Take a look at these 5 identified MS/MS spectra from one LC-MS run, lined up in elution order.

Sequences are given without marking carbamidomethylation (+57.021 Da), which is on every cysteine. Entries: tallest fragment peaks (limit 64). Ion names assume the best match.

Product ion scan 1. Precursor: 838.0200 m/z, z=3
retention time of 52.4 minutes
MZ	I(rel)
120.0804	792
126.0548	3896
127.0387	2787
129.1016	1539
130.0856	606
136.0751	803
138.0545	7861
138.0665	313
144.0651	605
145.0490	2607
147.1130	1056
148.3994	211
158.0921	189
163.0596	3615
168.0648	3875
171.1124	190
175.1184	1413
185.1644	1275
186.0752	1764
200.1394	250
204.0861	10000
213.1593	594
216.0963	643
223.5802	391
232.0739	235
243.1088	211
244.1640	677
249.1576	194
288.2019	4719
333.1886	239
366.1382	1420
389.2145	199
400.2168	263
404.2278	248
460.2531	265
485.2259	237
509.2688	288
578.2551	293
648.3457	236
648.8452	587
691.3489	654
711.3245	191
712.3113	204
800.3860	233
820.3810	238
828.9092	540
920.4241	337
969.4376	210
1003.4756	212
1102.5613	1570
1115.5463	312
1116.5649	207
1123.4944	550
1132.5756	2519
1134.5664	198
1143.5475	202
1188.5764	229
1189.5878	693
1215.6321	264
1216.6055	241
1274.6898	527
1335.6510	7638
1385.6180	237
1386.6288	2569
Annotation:
- 147.1130: y1
- 333.1886: y2
- 404.2278: y3
- 691.3489: y5
- 920.4241: y7
- 213.1593: b2
- 800.3860: b7
- 129.1016: y1-H2O
- 130.0856: y1-NH3
- 969.4376: b8-NH3
- 185.1644: a2
- 138.0545: HexNAc fragment oxonium
- 144.0651: HexNAc fragment oxonium
- 168.0648: HexNAc-2H2O oxonium
- 186.0752: HexNAc-H2O oxonium
- 204.0861: HexNAc oxonium
- 366.1382: HexHexNAc oxonium
- 1132.5756: Y0
- 1335.6510: Y1
Peptide: VIN[Glycan:HexNAc2Hex6]DTWAWK isolated at M+1
Probability correct: 0.90
Runners-up: none
Monoisotopic mass: 2510.0470 Da
Source protein: Hypoxia up-regulated protein 1 (Hyou1, Q9JKR6)
Protein's organism: Mus musculus

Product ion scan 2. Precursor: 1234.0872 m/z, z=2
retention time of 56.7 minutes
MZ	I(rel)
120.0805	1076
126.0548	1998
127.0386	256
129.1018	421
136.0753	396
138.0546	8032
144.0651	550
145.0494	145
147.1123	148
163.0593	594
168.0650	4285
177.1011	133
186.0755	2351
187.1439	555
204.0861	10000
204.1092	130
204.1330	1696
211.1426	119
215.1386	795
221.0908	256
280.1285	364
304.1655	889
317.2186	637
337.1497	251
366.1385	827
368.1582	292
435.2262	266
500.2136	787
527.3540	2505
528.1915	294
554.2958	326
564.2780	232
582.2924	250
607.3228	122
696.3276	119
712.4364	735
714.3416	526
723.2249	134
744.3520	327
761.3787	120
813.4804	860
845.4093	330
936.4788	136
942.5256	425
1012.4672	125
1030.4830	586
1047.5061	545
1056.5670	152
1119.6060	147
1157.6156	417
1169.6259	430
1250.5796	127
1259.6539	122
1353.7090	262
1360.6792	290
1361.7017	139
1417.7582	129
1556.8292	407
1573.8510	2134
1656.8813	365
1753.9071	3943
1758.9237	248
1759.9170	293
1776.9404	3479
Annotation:
- 147.1123: y1
- 204.1330: y2
- 317.2186: y3
- 527.3540: y5
- 712.4364: y7
- 813.4804: y8
- 942.5256: y9
- 1056.5670: y10
- 1157.6156: y11
- 1417.7582: y13
- 304.1655: b3
- 761.3787: b7
- 1047.5061: b10
- 744.3520: b7-NH3
- 845.4093: b8-NH3
- 1030.4830: b10-NH3
- 1353.7090: b13-NH3
- 129.1018: a2
- 138.0546: HexNAc fragment oxonium
- 144.0651: HexNAc fragment oxonium
- 168.0650: HexNAc-2H2O oxonium
- 186.0755: HexNAc-H2O oxonium
- 204.0861: HexNAc oxonium
- 366.1385: HexHexNAc oxonium
- 528.1915: Hex2HexNAc oxonium
- 1573.8510: Y0
- 1776.9404: Y1
- 187.1439: IT-CO internal
- 211.1426: PL internal
- 215.1386: IT internal
- 120.0805: Imm-F
Peptide: GVFITN[Glycan:HexNAc2Hex3]ETGQPLIGK isolated at M+1
Probability correct: 0.90
Runners-up: none
Monoisotopic mass: 2465.1684 Da
Source protein: Lysosomal alpha-glucosidase (Gaa, P70699)
Protein's organism: Mus musculus

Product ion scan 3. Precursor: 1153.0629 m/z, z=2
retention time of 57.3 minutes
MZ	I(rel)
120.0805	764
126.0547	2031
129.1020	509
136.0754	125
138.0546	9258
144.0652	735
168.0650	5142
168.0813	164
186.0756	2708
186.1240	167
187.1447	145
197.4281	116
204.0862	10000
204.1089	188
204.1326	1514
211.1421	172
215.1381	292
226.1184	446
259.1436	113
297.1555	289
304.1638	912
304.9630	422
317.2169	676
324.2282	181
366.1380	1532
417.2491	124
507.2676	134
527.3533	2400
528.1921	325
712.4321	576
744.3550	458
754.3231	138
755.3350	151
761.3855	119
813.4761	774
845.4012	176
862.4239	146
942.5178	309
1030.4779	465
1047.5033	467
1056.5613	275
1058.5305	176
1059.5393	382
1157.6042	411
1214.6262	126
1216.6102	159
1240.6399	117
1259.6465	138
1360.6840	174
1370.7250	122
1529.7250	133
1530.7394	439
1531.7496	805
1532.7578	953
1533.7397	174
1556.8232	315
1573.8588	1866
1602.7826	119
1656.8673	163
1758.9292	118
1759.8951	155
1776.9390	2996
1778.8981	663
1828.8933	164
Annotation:
- 204.1326: y2
- 317.2169: y3
- 527.3533: y5
- 712.4321: y7
- 813.4761: y8
- 942.5178: y9
- 1056.5613: y10
- 1157.6042: y11
- 304.1638: b3
- 417.2491: b4
- 761.3855: b7
- 862.4239: b8
- 1047.5033: b10
- 1370.7250: b13
- 186.1240: y2-H2O
- 744.3550: b7-NH3
- 845.4012: b8-NH3
- 1030.4779: b10-NH3
- 129.1020: a2
- 138.0546: HexNAc fragment oxonium
- 144.0652: HexNAc fragment oxonium
- 168.0650: HexNAc-2H2O oxonium
- 186.0756: HexNAc-H2O oxonium
- 204.0862: HexNAc oxonium
- 366.1380: HexHexNAc oxonium
- 528.1921: Hex2HexNAc oxonium
- 1573.8588: Y0
- 1776.9390: Y1
- 187.1447: IT-CO internal
- 211.1421: PL internal
- 215.1381: IT internal
- 226.1184: QP internal
- 324.2282: PLI internal
- 120.0805: Imm-F
Peptide: GVFITN[Glycan:HexNAc2Hex2]ETGQPLIGK isolated at M+1
Probability correct: 0.90
Runners-up: none
Monoisotopic mass: 2303.1156 Da
Source protein: Lysosomal alpha-glucosidase (Gaa, P70699)
Protein's organism: Mus musculus

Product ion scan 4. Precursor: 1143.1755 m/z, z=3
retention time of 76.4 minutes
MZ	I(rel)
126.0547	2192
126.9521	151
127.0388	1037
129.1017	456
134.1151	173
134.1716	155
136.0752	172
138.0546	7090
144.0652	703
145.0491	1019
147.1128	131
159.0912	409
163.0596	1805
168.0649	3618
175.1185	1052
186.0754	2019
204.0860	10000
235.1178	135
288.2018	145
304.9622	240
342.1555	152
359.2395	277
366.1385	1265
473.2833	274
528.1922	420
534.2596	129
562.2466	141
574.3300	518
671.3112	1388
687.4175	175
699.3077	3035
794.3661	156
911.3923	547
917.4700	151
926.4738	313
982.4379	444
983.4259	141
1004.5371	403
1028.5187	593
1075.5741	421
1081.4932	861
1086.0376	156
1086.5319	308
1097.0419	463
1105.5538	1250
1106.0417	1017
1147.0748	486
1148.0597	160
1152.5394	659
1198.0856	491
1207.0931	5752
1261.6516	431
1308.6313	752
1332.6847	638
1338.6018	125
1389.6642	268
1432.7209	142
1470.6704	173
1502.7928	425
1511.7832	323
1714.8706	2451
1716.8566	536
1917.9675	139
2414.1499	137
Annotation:
- 175.1185: y1
- 288.2018: y2
- 359.2395: y3
- 473.2833: y4
- 574.3300: y5
- 687.4175: y6
- 1511.7832: y14
- 562.2466: b5
- 699.3077: b6
- 911.3923: b8
- 982.4379: b9
- 1081.4932: b10
- 1152.5394: b11
- 1338.6018: b12
- 671.3112: a6
- 138.0546: HexNAc fragment oxonium
- 144.0652: HexNAc fragment oxonium
- 168.0649: HexNAc-2H2O oxonium
- 186.0754: HexNAc-H2O oxonium
- 204.0860: HexNAc oxonium
- 366.1385: HexHexNAc oxonium
- 528.1922: Hex2HexNAc oxonium
- 1105.5538: Y0²⁺
- 1207.0931: Y1²⁺
- 1308.6313: Y2²⁺
- 1389.6642: Y3²⁺
- 1470.6704: Y4²⁺
- 235.1178: HP internal
- 342.1555: GFH internal
- 159.0912: Imm-W
Peptide: LEDGFHPDAVAWAN[Glycan:HexNAc2Hex5]LTNAIR isolated at M+1
Probability correct: 0.90
Runners-up: none
Monoisotopic mass: 3425.5145 Da
Source protein: Putative phospholipase B-like 2 (Plbd2, Q3TCN2)
Protein's organism: Mus musculus

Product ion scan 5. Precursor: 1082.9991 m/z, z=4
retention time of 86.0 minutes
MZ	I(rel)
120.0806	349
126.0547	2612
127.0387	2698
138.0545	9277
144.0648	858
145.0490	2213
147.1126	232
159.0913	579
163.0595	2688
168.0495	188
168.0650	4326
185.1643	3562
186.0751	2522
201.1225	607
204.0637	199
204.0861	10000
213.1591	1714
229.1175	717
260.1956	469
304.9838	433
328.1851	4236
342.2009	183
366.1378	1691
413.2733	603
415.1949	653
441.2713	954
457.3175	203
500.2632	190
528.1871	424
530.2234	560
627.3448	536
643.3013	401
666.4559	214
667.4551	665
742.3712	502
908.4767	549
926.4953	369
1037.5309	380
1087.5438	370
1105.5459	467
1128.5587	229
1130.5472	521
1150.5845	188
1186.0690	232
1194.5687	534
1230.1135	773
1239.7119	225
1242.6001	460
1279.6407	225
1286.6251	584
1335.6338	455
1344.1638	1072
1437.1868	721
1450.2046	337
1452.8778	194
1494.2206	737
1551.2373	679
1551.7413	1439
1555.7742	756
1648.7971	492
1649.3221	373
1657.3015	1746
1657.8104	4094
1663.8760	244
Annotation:
- 147.1126: y1
- 260.1956: y2
- 908.4767: y7
- 1037.5309: y8
- 1279.6407: y10
- 1128.5587: y19²⁺
- 1242.6001: y21²⁺
- 1335.6338: y22²⁺
- 213.1591: b2
- 328.1851: b3
- 441.2713: b4
- 627.3448: b5
- 742.3712: b6
- 926.4953: b8
- 500.2632: y4-H2O
- 185.1643: a2
- 413.2733: a4
- 138.0545: HexNAc fragment oxonium
- 144.0648: HexNAc fragment oxonium
- 168.0650: HexNAc-2H2O oxonium
- 186.0751: HexNAc-H2O oxonium
- 204.0861: HexNAc oxonium
- 366.1378: HexHexNAc oxonium
- 528.1871: Hex2HexNAc oxonium
- 1555.7742: Y0²⁺
- 1657.3015: Y1²⁺
- 201.1225: ID-CO internal
- 229.1175: ID internal
- 342.2009: IDL internal
- 415.1949: DLW internal
- 530.2234: DLWD internal
- 120.0806: Imm-F
- 159.0913: Imm-W
- 1657.8104: Y1²⁺+i
Peptide: VIDLWDLAQSAN[Glycan:HexNAc2Hex5]FTEKELESFREELK isolated at M+2
Probability correct: 0.90
Runners-up: none
Monoisotopic mass: 4325.9837 Da
Source protein: Alpha-2-macroglobulin receptor-associated protein (Lrpap1, P55302)
Protein's organism: Mus musculus

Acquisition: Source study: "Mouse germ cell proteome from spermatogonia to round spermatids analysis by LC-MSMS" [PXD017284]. The sample under study is from Mus musculus. Sample conditions: material: male germ cells; fraction: fraction 3. Proteins were proteolysed with trypsin. Run on Q Exactive HF, fragmented with HCD.